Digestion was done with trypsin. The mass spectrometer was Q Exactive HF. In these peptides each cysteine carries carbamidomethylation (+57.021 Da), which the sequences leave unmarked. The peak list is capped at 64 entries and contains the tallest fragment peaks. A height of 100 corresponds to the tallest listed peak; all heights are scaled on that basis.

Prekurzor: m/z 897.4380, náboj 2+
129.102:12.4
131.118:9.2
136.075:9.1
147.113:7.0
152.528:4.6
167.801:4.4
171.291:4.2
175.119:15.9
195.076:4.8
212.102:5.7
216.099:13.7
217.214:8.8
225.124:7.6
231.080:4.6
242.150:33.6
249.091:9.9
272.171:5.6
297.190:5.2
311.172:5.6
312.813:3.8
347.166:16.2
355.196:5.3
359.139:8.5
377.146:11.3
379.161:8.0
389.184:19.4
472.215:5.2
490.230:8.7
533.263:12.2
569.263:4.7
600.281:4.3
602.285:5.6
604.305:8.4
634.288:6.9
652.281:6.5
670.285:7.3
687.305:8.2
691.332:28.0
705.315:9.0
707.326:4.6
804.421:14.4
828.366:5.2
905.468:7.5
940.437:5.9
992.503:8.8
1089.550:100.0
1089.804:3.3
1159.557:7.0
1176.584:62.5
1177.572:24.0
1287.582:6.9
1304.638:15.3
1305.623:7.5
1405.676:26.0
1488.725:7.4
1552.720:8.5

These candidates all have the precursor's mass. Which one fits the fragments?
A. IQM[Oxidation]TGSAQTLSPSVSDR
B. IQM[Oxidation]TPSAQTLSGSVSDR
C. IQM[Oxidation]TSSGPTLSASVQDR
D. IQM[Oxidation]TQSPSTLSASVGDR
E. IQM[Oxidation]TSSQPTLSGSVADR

D, namely IQM[Oxidation]TQSPSTLSASVGDR. Series b and y, matched ions: 10 for A, 9 for B, 8 for C, 17 for D and 11 for E.

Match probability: 0.99
Labelled peaks:
  175.119 y1
  347.166 y3
  533.263 y5
  604.305 y6
  691.332 y7
  804.421 y8
  905.468 y9
  992.503 y10
  1089.550 y11
  1176.584 y12
  1304.638 y13
  1405.676 y14
  1552.720 y15
  242.150 b2
  389.184 b3
  490.230 b4
  705.315 b6
  1159.557 y12-NH3
  1488.725 y15-CH4SO
  225.124 b2-NH3
  472.215 b4-H2O
  600.281 b5-H2O
  687.305 b6-H2O
  216.099 QS internal
  231.080 M[Oxidation]T-H2O internal
  249.091 M[Oxidation]T internal
  359.139 QM[Oxidation]T-H2O internal
  377.146 QM[Oxidation]T internal